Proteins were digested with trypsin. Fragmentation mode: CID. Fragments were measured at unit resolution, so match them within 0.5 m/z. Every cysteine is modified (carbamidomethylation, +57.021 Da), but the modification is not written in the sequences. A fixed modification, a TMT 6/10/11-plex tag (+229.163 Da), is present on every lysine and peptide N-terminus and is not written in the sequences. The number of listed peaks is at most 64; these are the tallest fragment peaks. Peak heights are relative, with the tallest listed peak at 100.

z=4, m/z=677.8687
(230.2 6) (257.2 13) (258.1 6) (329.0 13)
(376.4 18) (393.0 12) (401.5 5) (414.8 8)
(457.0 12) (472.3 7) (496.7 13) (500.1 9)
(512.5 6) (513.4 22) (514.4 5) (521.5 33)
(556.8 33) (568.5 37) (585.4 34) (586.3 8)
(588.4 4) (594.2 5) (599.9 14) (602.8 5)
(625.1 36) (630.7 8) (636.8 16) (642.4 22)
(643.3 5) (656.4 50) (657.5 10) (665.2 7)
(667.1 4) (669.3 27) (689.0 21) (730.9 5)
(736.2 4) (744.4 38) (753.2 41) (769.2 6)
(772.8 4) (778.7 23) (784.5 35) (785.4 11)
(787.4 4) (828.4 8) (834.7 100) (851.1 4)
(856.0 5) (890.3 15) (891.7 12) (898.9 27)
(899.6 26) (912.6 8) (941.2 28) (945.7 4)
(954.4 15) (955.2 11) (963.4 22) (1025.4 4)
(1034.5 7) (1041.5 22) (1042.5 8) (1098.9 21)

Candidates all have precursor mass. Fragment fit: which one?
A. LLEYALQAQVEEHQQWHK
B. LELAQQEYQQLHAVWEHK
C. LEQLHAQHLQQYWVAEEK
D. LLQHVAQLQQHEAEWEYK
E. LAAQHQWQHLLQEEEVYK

B

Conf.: 99%
Fragment assignments:
  257.2 y2^2
  329.0 b4^2
  376.4 y1
  393.0 b5^2
  414.8 y4^2
  457.0 b6^2
  472.3 b2
  500.1 y6^2
  513.4 y2
  514.4 y2 M+1
  521.5 b7^2
  556.8 y11^3
  568.5 y7^2
  585.4 b3
  586.3 b3 M+1
  599.9 y12^3
  625.1 y8^2
  642.4 y3
  643.3 y3 M+1
  656.4 b4
  657.5 b4 M+1
  667.1 b9^2
  689.0 y9^2
  730.9 b10^2
  753.2 y10^2
  778.7 b17^3 or b11-H2O^2
  784.5 b5
  785.4 b5 M+1
  787.4 b11^2
  828.4 y4
  834.7 y11^2
  856.0 b12^2
  891.7 b13^2
  898.9 y12^2
  912.6 b6
  941.2 b14^2
  963.4 y13^2
  1041.5 b7
  1042.5 b7 M+1
  1098.9 b16^2